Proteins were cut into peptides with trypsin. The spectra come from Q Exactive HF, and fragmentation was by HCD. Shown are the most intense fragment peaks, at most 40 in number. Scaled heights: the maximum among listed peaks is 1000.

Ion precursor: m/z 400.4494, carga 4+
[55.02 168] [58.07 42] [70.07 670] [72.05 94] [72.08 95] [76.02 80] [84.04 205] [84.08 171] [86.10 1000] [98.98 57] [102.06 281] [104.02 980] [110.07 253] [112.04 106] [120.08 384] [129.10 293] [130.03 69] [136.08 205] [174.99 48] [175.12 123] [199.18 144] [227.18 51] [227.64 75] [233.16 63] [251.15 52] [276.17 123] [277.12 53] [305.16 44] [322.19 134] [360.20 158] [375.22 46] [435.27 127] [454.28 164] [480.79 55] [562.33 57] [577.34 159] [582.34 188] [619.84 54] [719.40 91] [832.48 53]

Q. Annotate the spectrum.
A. y1 +R = 175.12; y2 +F = 322.19; y3 +I = 435.27; y4 +F = 582.34; y5 +H = 719.40; y5++ = 360.20; y6 +L = 832.48; y7++ +K = 480.79; y8++ +Y = 562.33; y8+++ = 375.22; y9++ +D = 619.84; y2-NH3 = 305.16; int(LH) = 251.15; E-H2O immonium = 84.04; K-NH3 immonium = 84.08; L/I immonium = 86.10; E immonium = 102.06; H immonium = 110.07; F immonium = 120.08; Y immonium = 136.08

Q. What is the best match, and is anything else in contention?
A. C[+71.0371]GEDYKLHFIFR (99%)

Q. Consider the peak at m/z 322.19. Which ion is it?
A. The annotation at m/z 322.19 is y2, which stands for the last 2 residues (FR), charge 1+.

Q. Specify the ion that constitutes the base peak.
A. The ion L/I immonium accounts for m/z 86.10: the immonium ion of leucine or isoleucine.

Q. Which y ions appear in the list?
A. y1, y2, y3, y4, y5, y6, y7, y8 and y9.

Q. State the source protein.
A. Calnexin (CANX, P27824), residues 194 to 205; number of other genes with the same peptide: 1.